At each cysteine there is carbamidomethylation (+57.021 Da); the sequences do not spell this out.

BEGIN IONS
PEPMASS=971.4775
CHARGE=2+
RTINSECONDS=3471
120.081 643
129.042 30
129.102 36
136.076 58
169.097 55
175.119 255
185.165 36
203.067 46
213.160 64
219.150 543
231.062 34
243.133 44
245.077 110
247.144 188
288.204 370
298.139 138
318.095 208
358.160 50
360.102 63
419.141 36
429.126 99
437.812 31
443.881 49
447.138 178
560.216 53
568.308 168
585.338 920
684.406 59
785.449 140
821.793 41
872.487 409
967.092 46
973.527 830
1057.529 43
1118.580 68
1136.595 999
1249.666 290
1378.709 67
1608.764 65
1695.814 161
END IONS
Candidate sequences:
#1 FVSDDELYTSTVPAEIR, probability 0.99
Mods: none
Chemical formula: C86H132N20O31
Matched intensity: 93%
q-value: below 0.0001
From protein: BMP family ABC transporter substrate-binding protein (tpn, A0A0B7GZX0)
Identified fragments: 120.081 imm. F, 136.076 imm. Y, 169.097 internal PA, 175.119 y_1, 203.067 internal SD, 219.150 a_2, 231.062 internal DD, 243.133 internal EL, 245.077 internal DE, 247.144 b_2, 288.204 y_2, 298.139 internal PAE, 318.095 internal SDD, 358.160 internal DEL, 360.102 internal DDE, 447.138 internal SDDE, 568.308 y_5-NH3, 585.338 y_5, 684.406 y_6, 785.449 y_7, 872.487 y_8, 973.527 y_9, 1118.580 y_10-H2O, 1136.595 y_10, 1249.666 y_11, 1378.709 y_12, 1608.764 y_14, 1695.814 y_15

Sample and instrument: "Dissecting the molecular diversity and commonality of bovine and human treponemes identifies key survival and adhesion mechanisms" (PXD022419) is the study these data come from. Recorded for this sample: material: cell pellet. Proteolysis: trypsin. Spectra were acquired on Q Exactive.